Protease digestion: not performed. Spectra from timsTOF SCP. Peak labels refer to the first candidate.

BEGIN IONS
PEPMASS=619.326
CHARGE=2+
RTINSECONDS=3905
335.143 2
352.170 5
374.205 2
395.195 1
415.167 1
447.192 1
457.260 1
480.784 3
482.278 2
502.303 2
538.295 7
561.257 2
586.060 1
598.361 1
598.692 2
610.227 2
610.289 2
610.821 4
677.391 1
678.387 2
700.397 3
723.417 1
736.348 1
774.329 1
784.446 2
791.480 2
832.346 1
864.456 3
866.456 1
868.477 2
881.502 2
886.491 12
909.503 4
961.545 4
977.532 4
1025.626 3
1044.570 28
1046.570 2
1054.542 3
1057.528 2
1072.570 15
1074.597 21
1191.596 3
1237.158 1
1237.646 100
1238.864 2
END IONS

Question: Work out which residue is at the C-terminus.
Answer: That is phenylalanine (F).

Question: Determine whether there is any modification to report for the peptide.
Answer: No modification to report.

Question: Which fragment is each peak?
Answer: y2+ 352.170, y5+ 736.348, y6+ 864.456, y7+ 977.532, y8+ 1074.597, b3+ 374.205, b4+ 502.303, b6+ 700.397, b7+ 886.491, b8+ 1072.570, y8-NH3+ 1057.528, b7-H2O+ 868.477, b8-H2O+ 1054.542, a8+ 1044.570, precursor-NH3++ 610.821, precursor+ 1237.646, int. PLKPTW 723.417

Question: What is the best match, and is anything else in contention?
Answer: YPLKPTWWF
Confidence: very strong
Lower-ranked matches: none close

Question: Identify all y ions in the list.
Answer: y2, y5, y6, y7 and y8.